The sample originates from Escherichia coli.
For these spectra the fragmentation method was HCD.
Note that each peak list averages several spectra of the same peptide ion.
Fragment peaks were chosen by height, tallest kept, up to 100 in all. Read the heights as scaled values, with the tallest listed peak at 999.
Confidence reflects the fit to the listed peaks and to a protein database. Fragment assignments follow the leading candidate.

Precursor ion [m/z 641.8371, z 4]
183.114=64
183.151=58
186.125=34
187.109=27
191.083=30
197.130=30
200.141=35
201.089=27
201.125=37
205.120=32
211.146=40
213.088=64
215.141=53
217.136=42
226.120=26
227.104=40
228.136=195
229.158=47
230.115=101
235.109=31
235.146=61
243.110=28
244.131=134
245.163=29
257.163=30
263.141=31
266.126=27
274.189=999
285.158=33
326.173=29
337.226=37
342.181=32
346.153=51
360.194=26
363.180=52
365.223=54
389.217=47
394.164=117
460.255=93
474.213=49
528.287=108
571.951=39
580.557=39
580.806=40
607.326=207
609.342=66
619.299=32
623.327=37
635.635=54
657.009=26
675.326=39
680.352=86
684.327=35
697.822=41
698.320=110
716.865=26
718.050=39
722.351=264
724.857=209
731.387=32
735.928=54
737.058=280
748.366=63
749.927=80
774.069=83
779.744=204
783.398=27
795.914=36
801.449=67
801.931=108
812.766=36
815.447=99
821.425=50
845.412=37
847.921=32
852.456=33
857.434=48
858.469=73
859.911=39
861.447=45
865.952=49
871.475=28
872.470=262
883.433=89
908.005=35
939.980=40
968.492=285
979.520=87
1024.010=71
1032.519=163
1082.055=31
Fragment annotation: y2 +VR (274.189), y3 +D (389.217), y4 +A (460.255), y5 +F (607.326), y6 +D (722.351), y7 +V (821.425), y14²⁺ (795.914), y15²⁺ +I (852.456), y18³⁺ +AE(+21.98)L (680.352), y19³⁺ +I (718.050), y20³⁺ +G (737.058), y21³⁺ +Q (779.744), y22³⁺ +V (812.766), b3 +GAV (228.136), b8 (748.366), b9 +L (861.447), b15²⁺ (749.927), b16²⁺ +M (815.447), b17²⁺ +N (872.470), b19²⁺ +VD (979.520), y2-NH3 (257.163), a3 (200.141), internal IT-H2O (197.130), internal IT (215.141), internal VQG (285.158)
Best match: GAVQGIAELITRPGLMNVDFADVR + a sodium ion in place of a proton (+21.982 Da) (site open)
How sure: confident
Source protein: Cell division protein FtsZ (ftsZ, P0A9A6)